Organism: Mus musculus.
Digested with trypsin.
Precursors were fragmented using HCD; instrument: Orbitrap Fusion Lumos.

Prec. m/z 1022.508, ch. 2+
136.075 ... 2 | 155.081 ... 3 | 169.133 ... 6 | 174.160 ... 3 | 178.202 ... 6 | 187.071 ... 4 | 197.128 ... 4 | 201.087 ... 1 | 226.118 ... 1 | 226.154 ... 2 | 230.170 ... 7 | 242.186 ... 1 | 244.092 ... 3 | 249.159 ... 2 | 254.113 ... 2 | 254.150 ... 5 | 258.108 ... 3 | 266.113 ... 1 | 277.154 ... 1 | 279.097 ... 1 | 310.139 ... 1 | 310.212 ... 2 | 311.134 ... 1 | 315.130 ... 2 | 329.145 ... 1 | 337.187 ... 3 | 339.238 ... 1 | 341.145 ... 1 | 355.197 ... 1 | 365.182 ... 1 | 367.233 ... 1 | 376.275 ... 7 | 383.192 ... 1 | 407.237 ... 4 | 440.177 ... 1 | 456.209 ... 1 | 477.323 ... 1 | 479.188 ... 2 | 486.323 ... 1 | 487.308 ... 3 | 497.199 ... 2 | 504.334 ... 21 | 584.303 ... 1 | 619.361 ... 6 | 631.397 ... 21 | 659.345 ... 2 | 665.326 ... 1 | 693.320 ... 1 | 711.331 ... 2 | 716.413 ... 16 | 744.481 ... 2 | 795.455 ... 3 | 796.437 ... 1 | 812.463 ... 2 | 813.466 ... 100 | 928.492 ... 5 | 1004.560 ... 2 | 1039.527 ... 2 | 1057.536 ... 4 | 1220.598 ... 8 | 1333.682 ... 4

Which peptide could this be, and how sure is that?
* EAAGEGPVLYEDPPDQK[TMT6plex] 0.99

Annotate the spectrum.
y1 = 376.275; y2 = 504.334; y3 = 619.361; y4 = 716.413; y5 = 813.466; y6 = 928.492; y7 = 1057.536; y8 = 1220.598; y9 = 1333.682; b2 = 201.087; b4 = 329.145; b8 = 711.331; y2-H2O = 486.323; y2-NH3 = 487.308; y5-H2O = 795.455; y5-NH3 = 796.437; y7-H2O = 1039.527; b3-H2O = 254.113; b4-H2O = 311.134; b5-H2O = 440.177; b6-H2O = 497.199; b8-H2O = 693.320; internal GP = 155.081; internal PV-CO = 169.133; internal GE = 187.071; internal PV = 197.128; internal DQ = 244.092; internal LY-CO = 249.159; internal GPV = 254.150; internal AGE = 258.108; internal LY = 277.154; internal DPP = 310.139; internal PVL = 310.212; internal AGEG = 315.130; internal PDQ = 341.145; internal GPVL = 367.233; internal EGPV = 383.192; imm(Y) = 136.075; tag ion = 230.170

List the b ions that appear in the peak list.
b2, b4 and b8.

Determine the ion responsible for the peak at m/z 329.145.
m/z: 329.145 | Ion: b4 | Description: the first 4 residues (EAAG), charge 1+

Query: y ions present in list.
y1, y2, y3, y4, y5, y6, y7, y8 and y9.

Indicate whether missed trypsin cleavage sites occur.
None were missed.